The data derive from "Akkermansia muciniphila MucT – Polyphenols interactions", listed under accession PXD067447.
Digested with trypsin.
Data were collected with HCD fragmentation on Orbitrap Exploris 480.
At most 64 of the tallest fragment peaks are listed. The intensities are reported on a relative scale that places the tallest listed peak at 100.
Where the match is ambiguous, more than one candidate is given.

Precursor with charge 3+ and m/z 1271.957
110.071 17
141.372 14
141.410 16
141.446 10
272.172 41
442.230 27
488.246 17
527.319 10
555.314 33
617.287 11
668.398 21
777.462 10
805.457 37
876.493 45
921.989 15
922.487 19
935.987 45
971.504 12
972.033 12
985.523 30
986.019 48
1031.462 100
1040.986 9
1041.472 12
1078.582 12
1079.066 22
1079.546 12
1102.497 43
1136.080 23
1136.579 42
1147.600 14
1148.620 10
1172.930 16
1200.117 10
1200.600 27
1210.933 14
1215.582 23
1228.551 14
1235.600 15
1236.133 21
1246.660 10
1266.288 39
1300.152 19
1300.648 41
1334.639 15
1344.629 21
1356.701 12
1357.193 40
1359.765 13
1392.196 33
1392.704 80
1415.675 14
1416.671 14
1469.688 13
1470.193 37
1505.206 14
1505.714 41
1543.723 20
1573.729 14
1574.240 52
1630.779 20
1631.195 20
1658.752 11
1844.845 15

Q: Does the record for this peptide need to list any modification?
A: Nope.

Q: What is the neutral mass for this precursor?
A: Result 3812.849 Da; calc: (m/z − 1.00728) × 3.

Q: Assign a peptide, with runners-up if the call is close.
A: LAQELLHAGVDVITTGDHVWDQAELAPWMESEPR
Estimated confidence: confident
Other contenders: -

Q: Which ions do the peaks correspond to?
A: 1031.462: y8 | 1392.704: b26++ M+1 | 986.019: b19++ M+1 | 935.987: b18++ | 876.493: b8 | 1102.497: y9 | 1136.579: b21++ M+1 | 1300.648: b24++ M+1 | 272.172: y2 | 1505.714: y27++ M+1 | 1266.288: prec-NH3+++ | 1470.193: y26++ M+1 | 805.457: b7 | 1392.196: b26++ | 555.314: b5 | 985.523: b19++ | 442.230: b4 | 1136.080: b21++ | 1215.582: y10 | 668.398: b6 | 1344.629: y11 | 1543.723: y13 | 1300.152: b24++ | 110.071: imm H | 488.246: y4 | 1844.845: y15 | 1416.671: y12 M+1 | 1573.729: y28++ | 1415.675: y12 | 1505.206: y27++ | 1147.600: b11 | 1469.688: y26++ | 1359.765: b13 | 1356.701: b25++ | 1658.752: y14 | 617.287: y5 | 527.319: a5 | 777.462: a7 | 1200.117: b22++ | 1040.986: y17++

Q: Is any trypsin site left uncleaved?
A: None were missed.

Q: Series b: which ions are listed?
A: b4, b5, b6, b7, b8, b11, b13, b18, b19, b21, b22, b24, b25 and b26.

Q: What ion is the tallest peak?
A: The signal at m/z 1031.462 is annotated y8: the last 8 residues (PWMESEPR), charge 1+.